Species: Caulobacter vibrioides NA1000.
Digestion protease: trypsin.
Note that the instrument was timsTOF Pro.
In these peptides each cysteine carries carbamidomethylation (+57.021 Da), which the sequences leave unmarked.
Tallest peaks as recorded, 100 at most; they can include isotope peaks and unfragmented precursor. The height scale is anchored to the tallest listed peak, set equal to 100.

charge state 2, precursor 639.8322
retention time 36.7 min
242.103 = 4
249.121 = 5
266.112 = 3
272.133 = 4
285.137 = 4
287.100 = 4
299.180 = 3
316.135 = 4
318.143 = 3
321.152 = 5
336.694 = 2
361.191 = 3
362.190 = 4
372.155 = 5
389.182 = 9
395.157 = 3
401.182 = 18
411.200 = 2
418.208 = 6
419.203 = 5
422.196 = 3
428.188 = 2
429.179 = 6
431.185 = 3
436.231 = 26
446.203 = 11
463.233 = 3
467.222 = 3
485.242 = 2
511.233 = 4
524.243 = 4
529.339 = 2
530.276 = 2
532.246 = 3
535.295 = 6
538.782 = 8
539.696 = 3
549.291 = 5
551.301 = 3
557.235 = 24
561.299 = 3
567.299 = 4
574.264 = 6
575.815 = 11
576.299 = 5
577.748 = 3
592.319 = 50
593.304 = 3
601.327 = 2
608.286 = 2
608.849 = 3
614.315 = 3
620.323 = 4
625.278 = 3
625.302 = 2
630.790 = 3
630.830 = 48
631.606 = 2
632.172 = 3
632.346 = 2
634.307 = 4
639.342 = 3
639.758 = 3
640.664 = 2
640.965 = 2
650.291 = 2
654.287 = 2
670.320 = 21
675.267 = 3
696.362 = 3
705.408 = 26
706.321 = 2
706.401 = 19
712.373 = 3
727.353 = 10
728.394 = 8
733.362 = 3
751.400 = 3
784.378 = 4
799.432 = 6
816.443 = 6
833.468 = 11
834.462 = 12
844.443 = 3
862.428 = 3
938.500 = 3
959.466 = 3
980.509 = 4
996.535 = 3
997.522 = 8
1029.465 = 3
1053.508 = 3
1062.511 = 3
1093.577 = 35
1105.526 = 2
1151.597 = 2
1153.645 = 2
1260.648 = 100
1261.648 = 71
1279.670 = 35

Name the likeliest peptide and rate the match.
QGPYQLGVFGGR
Match confidence: 99%

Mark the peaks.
{"266.112": "b3-NH3+", "272.133": "y3-NH3+", "318.143": "int. GPY", "361.191": "int. GVFG", "389.182": "int. PYQ", "418.208": "a4+", "419.203": "y4-NH3+", "428.188": "b4-H2O+", "429.179": "b4-NH3+", "436.231": "y4+", "446.203": "b4+", "535.295": "y5+", "538.782": "y10-NH3++", "557.235": "b5-NH3+", "567.299": "y11-NH3++", "574.264": "b5+", "575.815": "y11++", "592.319": "y6+", "630.830": "precursor-H2O++", "670.320": "b6-NH3+", "705.408": "y7+", "727.353": "b7-NH3+", "816.443": "y8-NH3+", "833.468": "y8+", "996.535": "y9+", "1093.577": "y10+"}

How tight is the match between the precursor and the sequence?
Using the theoretical m/z of 639.8331, one obtains an error of -1.4 ppm.

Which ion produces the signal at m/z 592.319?
The ion y6+ accounts for m/z 592.319: the last 6 residues (GVFGGR), charge 1+.